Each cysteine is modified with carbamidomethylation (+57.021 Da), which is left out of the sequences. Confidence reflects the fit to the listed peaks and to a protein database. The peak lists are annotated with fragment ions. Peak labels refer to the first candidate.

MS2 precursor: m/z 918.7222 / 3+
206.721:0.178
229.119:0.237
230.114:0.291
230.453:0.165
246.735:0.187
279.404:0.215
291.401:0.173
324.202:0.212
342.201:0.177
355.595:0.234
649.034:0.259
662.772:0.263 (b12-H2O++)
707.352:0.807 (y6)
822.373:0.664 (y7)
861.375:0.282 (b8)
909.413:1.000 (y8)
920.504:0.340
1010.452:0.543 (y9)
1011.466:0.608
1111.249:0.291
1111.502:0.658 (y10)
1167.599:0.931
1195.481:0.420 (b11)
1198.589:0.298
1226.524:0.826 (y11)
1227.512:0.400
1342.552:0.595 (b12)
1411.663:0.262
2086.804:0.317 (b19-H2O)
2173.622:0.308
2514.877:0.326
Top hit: SPYGFHTASSCFWDTTSDGTCTIR (strong)
Modifications: only the fixed ones
Chemical formula: C118H168N32O41S2
Theoretical neutral mass: 2753.1486 Da
Error: -1.4 ppm
Cleavages seen: 9 of 23
Protein match: Dynein light chain Tctex-type 3 (Dynlt3, P56387)
Residues: 74-97
Organism: Mus musculus
Observed mass: 2753.145 Da

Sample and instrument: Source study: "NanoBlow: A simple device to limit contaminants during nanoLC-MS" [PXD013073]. The sample analysed here came from Mus musculus. Sample conditions: material: brain tryptic digest; dose: 100 ng peptide injected. The protein sample was treated with trypsin for digestion. Acquisition details: instrument Q Exactive, fragmentation HCD.